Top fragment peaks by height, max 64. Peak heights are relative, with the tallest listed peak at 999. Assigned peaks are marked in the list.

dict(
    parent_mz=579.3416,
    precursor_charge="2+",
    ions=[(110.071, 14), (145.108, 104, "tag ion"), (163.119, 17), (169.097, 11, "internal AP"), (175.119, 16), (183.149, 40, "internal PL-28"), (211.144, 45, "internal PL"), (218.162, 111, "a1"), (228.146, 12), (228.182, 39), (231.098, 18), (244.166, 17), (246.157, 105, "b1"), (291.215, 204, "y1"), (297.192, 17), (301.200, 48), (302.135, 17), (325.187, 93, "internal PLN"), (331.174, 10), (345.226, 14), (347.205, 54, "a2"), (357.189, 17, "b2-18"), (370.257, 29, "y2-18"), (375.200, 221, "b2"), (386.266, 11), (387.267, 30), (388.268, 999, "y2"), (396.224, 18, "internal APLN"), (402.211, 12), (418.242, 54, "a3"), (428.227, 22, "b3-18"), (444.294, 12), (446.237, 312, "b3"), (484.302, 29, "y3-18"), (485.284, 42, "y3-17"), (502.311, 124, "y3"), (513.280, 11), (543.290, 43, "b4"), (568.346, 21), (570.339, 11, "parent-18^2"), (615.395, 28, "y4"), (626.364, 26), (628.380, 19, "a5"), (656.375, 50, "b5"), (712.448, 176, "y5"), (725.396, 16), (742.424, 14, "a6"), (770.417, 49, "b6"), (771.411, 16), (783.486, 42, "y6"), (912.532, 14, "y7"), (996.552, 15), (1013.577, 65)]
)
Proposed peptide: [+144.1021]-TEAPLNPK[+144.1021] - 99%
Formula: C46[13C]6H88N12[15N]2O15
Theoretical neutral mass: 1156.6696 Da
Explained intensity: 87%
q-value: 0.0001
Observed mass: 1156.669 Da
Order taken from the database: none

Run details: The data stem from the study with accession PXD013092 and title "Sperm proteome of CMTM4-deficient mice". Species sampled: Mus musculus. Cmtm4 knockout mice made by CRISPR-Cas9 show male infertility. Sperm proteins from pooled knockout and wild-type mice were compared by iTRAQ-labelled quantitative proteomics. Experimental condition: material: sperm; itraq mix: Cmtm4 knockout and wild type. Digestion: trypsin. Instrument: Q Exactive.